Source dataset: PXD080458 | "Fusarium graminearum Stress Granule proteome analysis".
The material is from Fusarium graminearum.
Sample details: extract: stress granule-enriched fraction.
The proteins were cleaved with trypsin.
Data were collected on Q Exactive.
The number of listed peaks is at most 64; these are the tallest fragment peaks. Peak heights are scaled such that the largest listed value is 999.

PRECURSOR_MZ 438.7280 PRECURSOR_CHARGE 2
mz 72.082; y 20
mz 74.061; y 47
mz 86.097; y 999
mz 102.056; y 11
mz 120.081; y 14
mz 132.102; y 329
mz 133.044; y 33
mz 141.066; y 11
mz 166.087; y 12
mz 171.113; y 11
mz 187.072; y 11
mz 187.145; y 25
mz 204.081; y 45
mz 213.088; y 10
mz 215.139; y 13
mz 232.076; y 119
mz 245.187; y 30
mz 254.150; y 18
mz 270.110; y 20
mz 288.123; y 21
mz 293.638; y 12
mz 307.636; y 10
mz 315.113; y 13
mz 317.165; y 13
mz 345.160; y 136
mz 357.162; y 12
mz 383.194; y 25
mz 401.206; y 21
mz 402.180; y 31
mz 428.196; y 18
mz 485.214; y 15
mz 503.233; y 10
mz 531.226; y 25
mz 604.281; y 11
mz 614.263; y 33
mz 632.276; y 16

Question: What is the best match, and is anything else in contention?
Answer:
#1 C(cam)ALGETLL - 99%

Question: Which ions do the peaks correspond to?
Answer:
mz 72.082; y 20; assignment n/a
mz 74.061; y 47; assignment Imm-T
mz 86.097; y 999; assignment Imm-L/I
mz 102.056; y 11; assignment Imm-E
mz 120.081; y 14; assignment n/a
mz 132.102; y 329; assignment y1
mz 133.044; y 33; assignment a1
mz 141.066; y 11; assignment n/a
mz 166.087; y 12; assignment n/a
mz 171.113; y 11; assignment int LG
mz 187.072; y 11; assignment int GE
mz 187.145; y 25; assignment int TL-CO
mz 204.081; y 45; assignment a2
mz 213.088; y 10; assignment n/a
mz 215.139; y 13; assignment int TL
mz 232.076; y 119; assignment b2
mz 245.187; y 30; assignment y2
mz 254.150; y 18; assignment n/a
mz 270.110; y 20; assignment int GET-H2O
mz 288.123; y 21; assignment int GET
mz 293.638; y 12; assignment n/a
mz 307.636; y 10; assignment n/a
mz 315.113; y 13; assignment n/a
mz 317.165; y 13; assignment a3
mz 345.160; y 136; assignment b3
mz 357.162; y 12; assignment n/a
mz 383.194; y 25; assignment n/a
mz 401.206; y 21; assignment int LGET
mz 402.180; y 31; assignment b4
mz 428.196; y 18; assignment n/a
mz 485.214; y 15; assignment n/a
mz 503.233; y 10; assignment a5
mz 531.226; y 25; assignment b5
mz 604.281; y 11; assignment a6
mz 614.263; y 33; assignment b6-H2O
mz 632.276; y 16; assignment b6

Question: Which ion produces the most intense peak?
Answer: At m/z 86.097: Imm-L/I, corresponding to the immonium ion of leucine or isoleucine.

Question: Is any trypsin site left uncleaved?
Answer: Missed cleavages: none.